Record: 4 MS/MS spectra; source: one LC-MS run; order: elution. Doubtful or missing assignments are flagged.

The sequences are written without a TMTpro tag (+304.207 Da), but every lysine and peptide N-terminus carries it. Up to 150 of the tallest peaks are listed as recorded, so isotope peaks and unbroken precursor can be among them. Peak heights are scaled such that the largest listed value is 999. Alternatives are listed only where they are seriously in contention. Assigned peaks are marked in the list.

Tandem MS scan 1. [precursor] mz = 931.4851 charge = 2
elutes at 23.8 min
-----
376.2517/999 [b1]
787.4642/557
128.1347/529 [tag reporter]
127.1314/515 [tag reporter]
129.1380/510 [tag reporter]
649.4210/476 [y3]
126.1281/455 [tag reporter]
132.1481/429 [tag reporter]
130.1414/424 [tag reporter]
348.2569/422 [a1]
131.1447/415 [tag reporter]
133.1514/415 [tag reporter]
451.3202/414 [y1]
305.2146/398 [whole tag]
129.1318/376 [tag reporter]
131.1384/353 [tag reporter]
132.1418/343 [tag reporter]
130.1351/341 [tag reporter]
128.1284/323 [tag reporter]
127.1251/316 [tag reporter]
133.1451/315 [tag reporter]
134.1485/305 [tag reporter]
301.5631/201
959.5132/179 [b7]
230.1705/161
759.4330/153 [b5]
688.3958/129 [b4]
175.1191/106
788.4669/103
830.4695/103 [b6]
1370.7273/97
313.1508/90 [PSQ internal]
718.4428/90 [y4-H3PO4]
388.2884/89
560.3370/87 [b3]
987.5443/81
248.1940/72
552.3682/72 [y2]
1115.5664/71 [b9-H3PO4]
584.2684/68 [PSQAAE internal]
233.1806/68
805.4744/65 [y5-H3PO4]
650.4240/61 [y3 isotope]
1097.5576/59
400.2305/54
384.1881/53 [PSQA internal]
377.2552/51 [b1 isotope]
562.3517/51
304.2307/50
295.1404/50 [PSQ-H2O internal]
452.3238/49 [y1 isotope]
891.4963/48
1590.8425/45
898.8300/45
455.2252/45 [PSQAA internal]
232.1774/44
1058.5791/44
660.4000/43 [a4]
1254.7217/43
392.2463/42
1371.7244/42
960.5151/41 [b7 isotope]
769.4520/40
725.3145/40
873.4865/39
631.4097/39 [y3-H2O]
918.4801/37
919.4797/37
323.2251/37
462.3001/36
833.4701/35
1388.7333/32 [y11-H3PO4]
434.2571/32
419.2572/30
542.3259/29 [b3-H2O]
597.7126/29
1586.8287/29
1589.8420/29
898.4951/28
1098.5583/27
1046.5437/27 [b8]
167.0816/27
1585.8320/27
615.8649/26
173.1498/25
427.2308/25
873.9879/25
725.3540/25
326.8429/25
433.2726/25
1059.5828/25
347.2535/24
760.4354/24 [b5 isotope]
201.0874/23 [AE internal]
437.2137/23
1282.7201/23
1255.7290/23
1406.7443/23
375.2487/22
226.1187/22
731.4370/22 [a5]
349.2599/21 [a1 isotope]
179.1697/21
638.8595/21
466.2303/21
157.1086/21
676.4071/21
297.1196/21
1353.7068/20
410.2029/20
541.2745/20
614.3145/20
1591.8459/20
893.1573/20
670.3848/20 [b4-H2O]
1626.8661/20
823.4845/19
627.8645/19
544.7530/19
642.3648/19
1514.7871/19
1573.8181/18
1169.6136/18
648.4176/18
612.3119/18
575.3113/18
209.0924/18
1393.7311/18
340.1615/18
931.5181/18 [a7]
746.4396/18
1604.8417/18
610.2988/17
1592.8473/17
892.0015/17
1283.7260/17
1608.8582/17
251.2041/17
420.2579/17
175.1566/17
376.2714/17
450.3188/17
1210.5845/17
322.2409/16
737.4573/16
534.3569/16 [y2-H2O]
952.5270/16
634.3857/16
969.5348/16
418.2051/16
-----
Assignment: APSQAAESS[Phospho]PTK (99%)
Mass error: +4.1 ppm; Matched intensity: 74%; Bonds covered: 10 of 11; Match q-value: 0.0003

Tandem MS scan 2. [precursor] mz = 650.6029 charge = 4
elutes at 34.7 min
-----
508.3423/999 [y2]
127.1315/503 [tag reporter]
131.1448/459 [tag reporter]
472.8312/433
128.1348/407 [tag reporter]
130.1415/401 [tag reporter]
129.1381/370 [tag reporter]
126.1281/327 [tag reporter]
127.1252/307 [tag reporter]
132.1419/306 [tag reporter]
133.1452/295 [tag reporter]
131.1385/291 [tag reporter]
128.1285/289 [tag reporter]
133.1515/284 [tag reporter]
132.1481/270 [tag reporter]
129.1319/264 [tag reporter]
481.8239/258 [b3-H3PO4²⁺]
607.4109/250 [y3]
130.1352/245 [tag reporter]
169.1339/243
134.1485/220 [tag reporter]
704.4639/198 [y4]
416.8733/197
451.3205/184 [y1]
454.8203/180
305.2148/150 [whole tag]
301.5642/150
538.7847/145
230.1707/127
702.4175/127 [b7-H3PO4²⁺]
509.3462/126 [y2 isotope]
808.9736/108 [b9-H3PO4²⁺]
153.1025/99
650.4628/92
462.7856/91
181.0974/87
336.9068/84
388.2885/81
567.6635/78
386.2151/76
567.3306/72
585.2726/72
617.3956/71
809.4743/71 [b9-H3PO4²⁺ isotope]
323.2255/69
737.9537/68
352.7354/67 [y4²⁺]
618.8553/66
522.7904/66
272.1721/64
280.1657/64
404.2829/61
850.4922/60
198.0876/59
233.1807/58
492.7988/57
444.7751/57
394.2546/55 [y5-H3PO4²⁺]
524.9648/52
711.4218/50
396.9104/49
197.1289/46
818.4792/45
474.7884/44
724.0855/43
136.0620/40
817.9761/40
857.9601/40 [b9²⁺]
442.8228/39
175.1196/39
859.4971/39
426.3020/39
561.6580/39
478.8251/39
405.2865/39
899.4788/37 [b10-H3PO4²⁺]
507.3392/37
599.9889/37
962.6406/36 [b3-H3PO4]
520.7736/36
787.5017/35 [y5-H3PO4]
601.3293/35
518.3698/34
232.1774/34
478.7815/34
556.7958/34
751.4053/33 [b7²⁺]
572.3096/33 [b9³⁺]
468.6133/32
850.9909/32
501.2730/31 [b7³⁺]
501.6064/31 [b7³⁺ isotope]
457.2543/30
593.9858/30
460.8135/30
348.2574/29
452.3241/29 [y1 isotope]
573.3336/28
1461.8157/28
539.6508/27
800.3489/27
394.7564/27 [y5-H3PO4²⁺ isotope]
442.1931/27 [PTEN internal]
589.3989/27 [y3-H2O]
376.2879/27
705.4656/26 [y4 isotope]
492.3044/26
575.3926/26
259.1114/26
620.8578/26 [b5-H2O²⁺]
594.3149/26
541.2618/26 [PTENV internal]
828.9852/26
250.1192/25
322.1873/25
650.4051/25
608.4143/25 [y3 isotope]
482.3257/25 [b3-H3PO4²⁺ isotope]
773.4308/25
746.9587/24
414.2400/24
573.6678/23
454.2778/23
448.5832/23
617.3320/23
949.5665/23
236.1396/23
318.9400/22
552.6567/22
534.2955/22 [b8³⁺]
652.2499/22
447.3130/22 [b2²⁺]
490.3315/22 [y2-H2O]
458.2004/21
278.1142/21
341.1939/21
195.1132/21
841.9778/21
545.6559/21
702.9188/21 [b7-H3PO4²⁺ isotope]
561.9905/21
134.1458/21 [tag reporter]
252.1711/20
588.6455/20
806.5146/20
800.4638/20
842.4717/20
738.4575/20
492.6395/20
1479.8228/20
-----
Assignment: KRS[Phospho]PTENVNT[Phospho]PVGK (98%)
Mass error: +2.7 ppm; Matched intensity: 62%; Bonds covered: 8 of 13; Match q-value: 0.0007

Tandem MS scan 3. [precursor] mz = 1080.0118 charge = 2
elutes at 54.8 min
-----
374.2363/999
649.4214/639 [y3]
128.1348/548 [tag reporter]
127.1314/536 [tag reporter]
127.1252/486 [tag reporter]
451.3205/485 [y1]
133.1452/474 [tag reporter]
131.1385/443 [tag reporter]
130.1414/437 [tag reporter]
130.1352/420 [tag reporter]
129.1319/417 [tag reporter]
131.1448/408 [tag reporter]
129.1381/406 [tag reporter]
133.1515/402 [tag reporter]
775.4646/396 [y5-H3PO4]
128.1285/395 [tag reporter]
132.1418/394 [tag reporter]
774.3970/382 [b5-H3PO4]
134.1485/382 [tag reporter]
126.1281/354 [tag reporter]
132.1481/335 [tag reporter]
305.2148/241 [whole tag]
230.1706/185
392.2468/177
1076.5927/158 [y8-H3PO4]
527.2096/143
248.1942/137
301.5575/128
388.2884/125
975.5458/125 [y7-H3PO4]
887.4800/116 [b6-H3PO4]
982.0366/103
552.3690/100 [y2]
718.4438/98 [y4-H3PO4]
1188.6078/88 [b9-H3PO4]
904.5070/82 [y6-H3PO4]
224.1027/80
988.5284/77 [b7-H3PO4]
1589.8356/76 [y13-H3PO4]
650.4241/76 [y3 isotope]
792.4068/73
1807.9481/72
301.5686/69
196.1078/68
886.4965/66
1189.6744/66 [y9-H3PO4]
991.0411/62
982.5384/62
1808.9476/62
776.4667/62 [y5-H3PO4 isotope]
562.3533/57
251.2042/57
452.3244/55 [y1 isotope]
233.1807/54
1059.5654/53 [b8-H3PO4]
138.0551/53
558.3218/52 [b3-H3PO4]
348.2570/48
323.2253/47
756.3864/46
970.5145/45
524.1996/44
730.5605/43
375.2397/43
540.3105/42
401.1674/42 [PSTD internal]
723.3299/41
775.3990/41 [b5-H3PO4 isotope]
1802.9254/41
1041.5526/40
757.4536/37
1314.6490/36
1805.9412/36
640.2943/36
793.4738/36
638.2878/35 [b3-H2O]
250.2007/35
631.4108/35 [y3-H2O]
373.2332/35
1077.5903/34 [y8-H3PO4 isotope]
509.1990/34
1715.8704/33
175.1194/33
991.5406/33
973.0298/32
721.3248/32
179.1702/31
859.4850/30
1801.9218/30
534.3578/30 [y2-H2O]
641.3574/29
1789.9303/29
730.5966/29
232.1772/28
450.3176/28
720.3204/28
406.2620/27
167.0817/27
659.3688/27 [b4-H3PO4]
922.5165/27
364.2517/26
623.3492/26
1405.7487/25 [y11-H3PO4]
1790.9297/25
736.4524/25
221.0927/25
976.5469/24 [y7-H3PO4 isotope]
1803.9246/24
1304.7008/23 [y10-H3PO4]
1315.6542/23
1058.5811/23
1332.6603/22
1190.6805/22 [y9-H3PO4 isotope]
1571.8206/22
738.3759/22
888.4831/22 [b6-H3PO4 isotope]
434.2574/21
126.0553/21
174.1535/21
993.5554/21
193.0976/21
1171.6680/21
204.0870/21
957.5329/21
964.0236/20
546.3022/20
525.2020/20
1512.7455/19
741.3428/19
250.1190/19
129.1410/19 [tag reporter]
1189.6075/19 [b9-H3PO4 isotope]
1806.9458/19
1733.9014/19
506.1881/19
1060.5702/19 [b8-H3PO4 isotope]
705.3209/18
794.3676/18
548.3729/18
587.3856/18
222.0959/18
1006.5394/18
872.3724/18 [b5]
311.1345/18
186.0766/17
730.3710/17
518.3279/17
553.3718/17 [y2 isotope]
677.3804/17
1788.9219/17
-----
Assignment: S[Phospho]PSTDITAEGS[Phospho]PTK (95%)
Mass error: -0.1 ppm; Matched intensity: 69%; Bonds covered: 4 of 13

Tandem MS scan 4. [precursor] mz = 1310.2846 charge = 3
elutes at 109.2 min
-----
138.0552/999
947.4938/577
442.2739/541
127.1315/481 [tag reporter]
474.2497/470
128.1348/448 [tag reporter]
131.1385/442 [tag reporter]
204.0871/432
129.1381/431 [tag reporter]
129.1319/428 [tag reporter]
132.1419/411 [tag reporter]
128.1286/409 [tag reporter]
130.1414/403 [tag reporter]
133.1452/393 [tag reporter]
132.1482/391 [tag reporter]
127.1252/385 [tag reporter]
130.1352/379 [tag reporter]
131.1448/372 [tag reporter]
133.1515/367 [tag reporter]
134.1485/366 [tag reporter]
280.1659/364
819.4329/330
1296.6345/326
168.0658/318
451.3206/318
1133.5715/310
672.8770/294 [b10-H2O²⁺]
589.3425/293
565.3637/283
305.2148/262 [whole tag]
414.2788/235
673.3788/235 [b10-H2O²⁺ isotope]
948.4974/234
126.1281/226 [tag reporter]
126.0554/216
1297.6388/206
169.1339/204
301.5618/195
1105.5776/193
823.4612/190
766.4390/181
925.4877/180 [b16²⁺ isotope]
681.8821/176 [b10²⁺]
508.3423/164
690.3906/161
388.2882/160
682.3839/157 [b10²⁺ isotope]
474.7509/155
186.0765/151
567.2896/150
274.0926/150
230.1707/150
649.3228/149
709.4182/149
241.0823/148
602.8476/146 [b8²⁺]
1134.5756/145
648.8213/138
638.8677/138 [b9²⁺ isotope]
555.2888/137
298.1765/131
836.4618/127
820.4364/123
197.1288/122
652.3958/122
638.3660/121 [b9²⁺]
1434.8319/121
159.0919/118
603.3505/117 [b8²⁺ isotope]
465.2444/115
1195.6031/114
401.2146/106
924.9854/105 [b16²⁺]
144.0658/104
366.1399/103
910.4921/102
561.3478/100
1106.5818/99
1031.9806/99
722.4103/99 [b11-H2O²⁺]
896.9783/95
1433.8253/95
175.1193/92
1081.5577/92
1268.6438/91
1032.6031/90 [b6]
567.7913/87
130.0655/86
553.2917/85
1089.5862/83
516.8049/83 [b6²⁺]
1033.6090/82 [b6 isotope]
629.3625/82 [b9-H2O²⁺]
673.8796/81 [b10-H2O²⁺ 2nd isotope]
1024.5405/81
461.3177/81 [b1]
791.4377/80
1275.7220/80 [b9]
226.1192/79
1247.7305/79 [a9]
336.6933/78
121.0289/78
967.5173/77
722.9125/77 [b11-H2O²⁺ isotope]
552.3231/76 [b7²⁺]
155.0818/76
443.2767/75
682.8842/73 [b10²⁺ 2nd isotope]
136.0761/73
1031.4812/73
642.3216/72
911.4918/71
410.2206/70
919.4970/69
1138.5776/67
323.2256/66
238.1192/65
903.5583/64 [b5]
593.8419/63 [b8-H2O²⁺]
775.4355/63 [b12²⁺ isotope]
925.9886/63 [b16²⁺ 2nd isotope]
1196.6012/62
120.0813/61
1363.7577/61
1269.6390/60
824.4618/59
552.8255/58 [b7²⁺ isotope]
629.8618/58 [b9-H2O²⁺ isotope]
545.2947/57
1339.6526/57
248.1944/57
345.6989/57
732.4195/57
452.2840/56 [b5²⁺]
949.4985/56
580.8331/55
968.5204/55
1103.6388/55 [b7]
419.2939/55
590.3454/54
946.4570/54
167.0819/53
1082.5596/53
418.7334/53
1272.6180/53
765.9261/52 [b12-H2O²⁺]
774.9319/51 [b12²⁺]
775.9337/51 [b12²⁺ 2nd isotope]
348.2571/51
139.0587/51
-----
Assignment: RLTVEEATASVSEGGGLQGITM[Oxidation]KDS[Phospho]DEEEEG (60%); else RLTVEEATASVSEGGGLQGIT[Phospho]M[Oxidation]KDSDEEEEG (20%); else RLTVEEATAS[Phospho]VSEGGGLQGITM[Oxidation]KDSDEEEEG (5%)

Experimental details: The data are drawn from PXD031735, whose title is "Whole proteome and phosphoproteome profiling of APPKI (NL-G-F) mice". Organism: Mus musculus. Experimental condition: material: brain. The protease used was trypsin. Peptides were fragmented with HCD and the spectra were recorded on Q Exactive HF.